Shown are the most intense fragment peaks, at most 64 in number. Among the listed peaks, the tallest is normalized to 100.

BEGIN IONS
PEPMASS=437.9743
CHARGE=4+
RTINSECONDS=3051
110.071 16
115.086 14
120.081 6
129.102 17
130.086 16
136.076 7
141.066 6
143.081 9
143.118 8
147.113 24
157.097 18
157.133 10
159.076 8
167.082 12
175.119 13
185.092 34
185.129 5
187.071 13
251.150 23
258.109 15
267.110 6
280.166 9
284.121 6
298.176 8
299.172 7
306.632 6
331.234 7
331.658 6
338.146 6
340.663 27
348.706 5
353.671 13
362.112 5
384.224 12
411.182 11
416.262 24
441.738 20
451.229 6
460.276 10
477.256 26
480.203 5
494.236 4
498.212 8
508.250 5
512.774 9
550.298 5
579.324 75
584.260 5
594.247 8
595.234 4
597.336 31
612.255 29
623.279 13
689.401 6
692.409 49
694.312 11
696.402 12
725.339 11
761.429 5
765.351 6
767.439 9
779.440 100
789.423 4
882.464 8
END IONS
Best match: LHC[+57.0215]SNLAADAVHEAIK - 0.99
Modifications: carbamidomethylation on C3
Elemental formula: C74H121N23O24S
Calculated monoisotopic mass: 1747.8676 Da
Precursor mass error: +0.3 ppm
Matched intensity: 56%
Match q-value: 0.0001
Neutral mass: 1747.868 Da
Residues the ladder does not order: L1-H2, A14-I15
Marked peaks:
| m/z | ion |
|---|---|
| 579.32 | y5-H2O |
| 597.34 | y5 |
| 612.26 | b5 |
| 477.26 | y9 2+ |
| 147.11 | y1 |
| 251.15 | b2 |
| 441.74 | y8 2+ |
| 129.10 | y1-H2O |
| 130.09 | y1-NH3 |
| 110.07 | imm H |
| 258.11 | AAD internal |
| 115.09 | AA-CO internal |
| 187.07 | AD internal |
| 384.22 | y7 2+ |
| 696.40 | y6 |
| 725.34 | b6 |
| 411.18 | b3 |
| 460.28 | y4 |
| 157.13 | LA-CO internal |
| 512.77 | y10 2+ |
| 767.44 | y7 |
| 143.08 | AA internal |
| 594.25 | b5-H2O |
| 882.46 | y8 |
| 498.21 | b4 |
| 159.08 | AD-CO internal |
| 331.23 | y3 |
| 299.17 | y5 2+ |
| 451.23 | HEAI internal |
| 306.63 | b5 2+ |
| 267.11 | HE internal |
| 338.15 | HEA internal |
| 185.13 | LA internal |
| 362.11 | C[+57.0215]SN internal |
| 348.71 | y6 2+ |
| 480.20 | b4-H2O |
| 584.26 | a5 |
| 595.23 | b5-NH3 |

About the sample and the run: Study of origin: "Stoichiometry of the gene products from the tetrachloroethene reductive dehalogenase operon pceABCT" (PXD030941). Sample organism: Dehalobacter restrictus. Cell-free extracts and soluble and membrane fractions from cultures grown on H2 with tetrachloroethene were analysed by discovery shotgun proteomics. These runs guided peptide selection for a targeted, heavy-peptide quantification. The enzyme used for digestion was trypsin. MS2 spectra: HCD, acquired on Orbitrap Exploris 480.